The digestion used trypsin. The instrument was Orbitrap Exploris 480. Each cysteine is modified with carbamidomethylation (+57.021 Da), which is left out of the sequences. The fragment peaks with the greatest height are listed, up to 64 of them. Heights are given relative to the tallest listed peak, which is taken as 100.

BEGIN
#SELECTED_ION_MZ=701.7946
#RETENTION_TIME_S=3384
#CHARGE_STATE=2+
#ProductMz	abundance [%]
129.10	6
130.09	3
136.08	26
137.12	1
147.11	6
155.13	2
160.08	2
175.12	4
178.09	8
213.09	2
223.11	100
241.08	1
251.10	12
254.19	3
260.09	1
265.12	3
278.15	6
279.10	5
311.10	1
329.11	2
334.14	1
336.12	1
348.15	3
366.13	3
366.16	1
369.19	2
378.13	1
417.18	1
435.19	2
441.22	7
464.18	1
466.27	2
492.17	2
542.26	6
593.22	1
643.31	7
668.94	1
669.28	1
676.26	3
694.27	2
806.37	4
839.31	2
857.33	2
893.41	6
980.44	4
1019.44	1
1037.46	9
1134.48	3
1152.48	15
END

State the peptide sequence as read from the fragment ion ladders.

Taking the precursor at m/z 701.7946 with its charge of 2+, we get a neutral mass of 1401.575 Da.

y ladder, starting at 19.018 for water plus a proton, read from the C-terminus:
y1 147.11: +128.09 = K
y2 278.15: +131.04 = M
y3 441.22: +163.07 = Y
y4 542.26: +101.04 = T
y5 643.31: +101.05 = T
y6 806.37: +163.06 = Y
y7 893.41: +87.04 = S
y8 980.44: +87.03 = S
y9 1037.46: +57.02 = G
y10 1152.48: +115.02 = D
Last y ion to MH+: 250.10 = a gap that may be S + Y (this step gives no order)

Series: b; read from: N-terminus; start: a proton (1.007):
b2 251.10: +250.09 = a gap that may be S + Y (this step gives no order)
b3 366.13: +115.03 = D

Combined: (250.09 Da)DGSSYTTYMK. These steps give only the mass of each gap.

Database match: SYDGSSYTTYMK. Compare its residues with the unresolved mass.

250.09 = SY (calculated 250.095)
The whole peptide comes to 1401.576 Da, against 1401.575 measured.

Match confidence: firm
Peaks accounted for: 147.11 = y1 +K; 278.15 = y2 +M; 441.22 = y3 +Y; 542.26 = y4 +T; 643.31 = y5 +T; 806.37 = y6 +Y; 893.41 = y7 +S; 980.44 = y8 +S; 1037.46 = y9 +G; 1152.48 = y10 +D; 251.10 = b2 +SY; 366.13 = b3 +D; 129.10 = y1-H2O; 130.09 = y1-NH3; 1019.44 = y9-H2O; 1134.48 = y10-H2O; 492.17 = b5-H2O; 223.11 = a2; 260.09 = int. DGS; 265.12 = int. YT; 279.10 = int. YD; 336.12 = int. YDG; 348.15 = int. YTT-H2O; 366.16 = int. YTT; 136.08 = Imm-Y